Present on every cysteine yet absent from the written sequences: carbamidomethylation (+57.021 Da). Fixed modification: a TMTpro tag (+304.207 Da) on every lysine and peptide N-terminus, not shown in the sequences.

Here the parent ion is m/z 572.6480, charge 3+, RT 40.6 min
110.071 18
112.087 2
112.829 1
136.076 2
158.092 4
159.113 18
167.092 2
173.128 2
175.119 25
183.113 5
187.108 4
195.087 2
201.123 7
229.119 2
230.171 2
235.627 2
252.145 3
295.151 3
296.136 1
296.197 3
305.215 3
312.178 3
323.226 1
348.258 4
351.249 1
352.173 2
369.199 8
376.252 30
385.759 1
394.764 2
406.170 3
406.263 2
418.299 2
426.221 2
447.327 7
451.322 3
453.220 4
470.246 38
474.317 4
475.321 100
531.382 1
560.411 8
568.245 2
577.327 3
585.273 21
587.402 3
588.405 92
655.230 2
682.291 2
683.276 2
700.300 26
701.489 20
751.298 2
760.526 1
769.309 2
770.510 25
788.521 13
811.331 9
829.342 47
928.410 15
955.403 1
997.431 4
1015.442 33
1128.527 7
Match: AVILSVEDDTGHR
Probability correct: 99%
Molecular formula: C67[13C]7H123N19[15N]2O25
Matched intensity: 93%
Backbone bonds with an ion: 12 of 12
Species: Homo sapiens
Neutral mass: 1714.922 Da
Termini: one end was not made by the enzyme
Order not shown by the fragments: none
Peak assignments:
110.071 18 imm H
112.087 2 imm R-17
112.829 1 unknown
136.076 2 unknown
158.092 4 y1-17
159.113 18 internal-SV-28
167.092 2 internal-GH-28
173.128 2 internal-LS-28
175.119 25 y1
183.113 5 internal-LS-18
187.108 4 internal-SV
195.087 2 internal-GH
201.123 7 internal-LS
229.119 2 internal-VE
230.171 2 unknown
235.627 2 y4^2
252.145 3 unknown
295.151 3 y2-17
296.136 1 internal-TGH
296.197 3 unknown
305.215 3 intact tag
312.178 3 y2
323.226 1 unknown
348.258 4 a1
351.249 1 unknown
352.173 2 y3-17
369.199 8 y3
376.252 30 b1
385.759 1 unknown
394.764 2 unknown
406.170 3 y7-18^2
406.263 2 unknown
418.299 2 unknown
426.221 2 unknown
447.327 7 a2
451.322 3 unknown
453.220 4 y4-17
470.246 38 y4
474.317 4 unknown
475.321 100 b2
531.382 1 unknown
560.411 8 a3
568.245 2 y5-17
577.327 3 unknown
585.273 21 y5
587.402 3 unknown
588.405 92 b3
655.230 2 unknown
682.291 2 y6-18
683.276 2 y6-17
700.300 26 y6
701.489 20 b4
751.298 2 unknown
760.526 1 a5
769.309 2 unknown
770.510 25 b5-18
788.521 13 b5
811.331 9 y7-18
829.342 47 y7
928.410 15 y8
955.403 1 unknown
997.431 4 y9-18
1015.442 33 y9
1128.527 7 y10

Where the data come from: Organism of origin: Homo sapiens. Conditions of this sample: material: cells. Cleaved with trypsin. The method of fragmentation was HCD.